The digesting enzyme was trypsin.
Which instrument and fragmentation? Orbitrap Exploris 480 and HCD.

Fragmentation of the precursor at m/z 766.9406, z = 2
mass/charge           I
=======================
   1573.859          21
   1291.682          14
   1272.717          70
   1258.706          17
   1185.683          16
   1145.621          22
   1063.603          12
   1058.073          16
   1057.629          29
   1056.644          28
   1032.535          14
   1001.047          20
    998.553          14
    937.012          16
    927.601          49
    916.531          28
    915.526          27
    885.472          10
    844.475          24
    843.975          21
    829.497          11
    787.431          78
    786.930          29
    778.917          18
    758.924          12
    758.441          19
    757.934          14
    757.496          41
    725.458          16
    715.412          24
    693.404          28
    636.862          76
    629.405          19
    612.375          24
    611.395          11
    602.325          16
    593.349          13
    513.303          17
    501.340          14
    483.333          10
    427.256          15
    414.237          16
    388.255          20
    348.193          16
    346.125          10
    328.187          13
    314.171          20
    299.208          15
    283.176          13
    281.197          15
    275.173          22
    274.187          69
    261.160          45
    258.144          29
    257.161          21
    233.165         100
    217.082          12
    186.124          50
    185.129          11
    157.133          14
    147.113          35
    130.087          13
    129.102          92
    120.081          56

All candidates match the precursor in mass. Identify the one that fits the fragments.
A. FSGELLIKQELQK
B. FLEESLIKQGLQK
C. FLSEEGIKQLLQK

(C)
The matched b and y ions number 6 for A, 10 for B and 18 for C.

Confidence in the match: confident
Peak labels: a2 at 233.17 | y1-18 at 129.10 | y11^2+ at 636.86 | y11 at 1272.72 | imm(F) at 120.08 | y8 at 927.60 | b2 at 261.16 | y6 at 757.50 | y1 at 147.11 | y2-17 at 258.14 | y9 at 1056.64 | y12^2+ at 693.40 | y5-17 at 612.38 | b10 at 1145.62 | y2 at 275.17 | y2-18 at 257.16 | y3 at 388.26 | precursor-18^2+ isotope at 758.44 | y5 at 629.41 | b11 at 1258.71 | b3 at 348.19 | y10 at 1185.68 | y4 at 501.34 | precursor-18^2+ at 757.93 | b9 at 1032.54 | y10^2+ at 593.35 | y1-17 at 130.09 | SE internal at 217.08 | SEE internal at 346.13 | y4-18 at 483.33
Probably mixed in: GKIDVVIPGKNNFSILNVDVR, charge 3, m/z 766.44; its peaks: b2 at 186.12 | y2 at 274.19 | b3 at 299.21 | b4 at 414.24 | b5 at 513.30 | y5 at 602.33 | y6 at 715.41 | b7 at 725.46 | y8 at 915.53